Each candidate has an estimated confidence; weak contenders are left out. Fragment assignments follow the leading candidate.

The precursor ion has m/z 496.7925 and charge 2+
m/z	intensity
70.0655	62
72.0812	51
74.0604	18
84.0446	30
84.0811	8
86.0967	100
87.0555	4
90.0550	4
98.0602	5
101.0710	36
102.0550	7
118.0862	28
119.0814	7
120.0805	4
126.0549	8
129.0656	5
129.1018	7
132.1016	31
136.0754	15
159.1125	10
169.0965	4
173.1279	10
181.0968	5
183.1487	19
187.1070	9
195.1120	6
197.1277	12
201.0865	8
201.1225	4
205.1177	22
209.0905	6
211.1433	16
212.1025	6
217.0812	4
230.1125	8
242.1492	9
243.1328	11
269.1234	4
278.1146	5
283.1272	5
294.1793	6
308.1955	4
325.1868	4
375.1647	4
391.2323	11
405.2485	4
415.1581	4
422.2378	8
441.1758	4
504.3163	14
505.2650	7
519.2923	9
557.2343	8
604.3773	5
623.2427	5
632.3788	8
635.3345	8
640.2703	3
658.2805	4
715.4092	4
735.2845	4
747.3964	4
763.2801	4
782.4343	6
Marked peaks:
86.0967  imm. L/I
70.0655  imm. P
72.0812  imm. V
101.0710  imm. Q
132.1016  y1
84.0446  imm. Q-NH3
183.1487  a2
74.0604  imm. T
211.1433  b2
504.3163  b5
197.1277  internal PV
243.1328  y2-NH3
391.2323  internal PPPV
242.1492  y2-H2O
519.2923  internal PPPVQ
230.1125  internal QT
422.2378  internal PPVQ
632.3788  b6
782.4343  y7
294.1793  internal PPV
212.1025  internal QT-H2O
195.1120  internal PP
604.3773  a6
325.1868  internal PVQ
405.2485  b4
715.4092  b7-H2O
308.1955  b3
Peptide candidates:
  LPPPVQTQI: 0.98
PTMs: none; Chemical formula: C46H77N11O13; Matched intensity: 66%; Bond coverage: 6 of 8; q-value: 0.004; Source protein: NADH dehydrogenase [ubiquinone] 1 alpha subcomplex assembly factor 2 (NDUFAF2, Q8N183); Species: Homo sapiens; Neutral mass: 991.570 Da; Order not shown by the fragments: L1-P2, T7-Q8

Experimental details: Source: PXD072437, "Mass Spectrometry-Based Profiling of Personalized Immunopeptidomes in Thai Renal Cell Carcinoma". Sample organism: Homo sapiens. Conditions of this sample: material: kidney tumour tissue; clinical group: renal cell carcinoma; extract: HLA class I immunopeptides (W6/32 immunoprecipitation); fraction: 2. No enzymatic digestion preceded the measurement of these peptides. The instrument was Q Exactive HF.